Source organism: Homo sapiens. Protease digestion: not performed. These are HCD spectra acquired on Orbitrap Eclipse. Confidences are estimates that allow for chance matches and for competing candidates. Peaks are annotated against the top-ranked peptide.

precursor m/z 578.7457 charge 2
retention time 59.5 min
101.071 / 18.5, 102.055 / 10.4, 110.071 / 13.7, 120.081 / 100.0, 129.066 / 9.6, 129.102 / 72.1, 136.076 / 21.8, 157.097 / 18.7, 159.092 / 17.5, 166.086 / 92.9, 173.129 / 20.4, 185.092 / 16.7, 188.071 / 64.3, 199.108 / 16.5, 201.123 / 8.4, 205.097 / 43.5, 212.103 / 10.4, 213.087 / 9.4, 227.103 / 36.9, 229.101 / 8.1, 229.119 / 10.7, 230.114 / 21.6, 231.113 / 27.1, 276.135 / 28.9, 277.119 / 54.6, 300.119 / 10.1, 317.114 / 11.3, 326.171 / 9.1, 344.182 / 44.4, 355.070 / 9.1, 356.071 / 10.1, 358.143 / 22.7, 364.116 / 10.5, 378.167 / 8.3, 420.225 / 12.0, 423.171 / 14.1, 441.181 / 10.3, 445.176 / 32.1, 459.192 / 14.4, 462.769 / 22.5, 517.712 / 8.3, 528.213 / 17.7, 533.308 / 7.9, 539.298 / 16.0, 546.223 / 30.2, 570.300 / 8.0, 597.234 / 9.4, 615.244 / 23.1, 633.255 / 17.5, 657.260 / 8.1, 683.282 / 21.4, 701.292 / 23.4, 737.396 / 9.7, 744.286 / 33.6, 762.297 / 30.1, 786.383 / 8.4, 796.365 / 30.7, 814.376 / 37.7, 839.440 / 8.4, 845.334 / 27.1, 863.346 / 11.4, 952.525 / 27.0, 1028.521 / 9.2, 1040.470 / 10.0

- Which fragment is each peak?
  101.07 (Q immonium); 102.06 (E immonium); 120.08 (F immonium); 157.10 (a2); 166.09 (y1); 185.09 (b2); 276.14 (y2-H2O); 277.12 (y2-NH3); 358.14 (int PME); 378.17 (y3-NH3); 445.18 (b4); 459.19 (int PMET); 528.21 (b5-H2O); 546.22 (b5); 615.24 (b6-H2O); 633.26 (b6); 744.29 (b7-H2O); 762.30 (b7); 845.33 (b8-H2O); 863.35 (b8)

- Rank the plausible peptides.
  1. SPMETSETQF (prob. 0.99)

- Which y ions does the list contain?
  y1.

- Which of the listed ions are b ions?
  b2, b4, b5, b6, b7 and b8.

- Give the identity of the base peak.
  m/z 120.081 is due to F immonium, that is, the immonium ion of phenylalanine.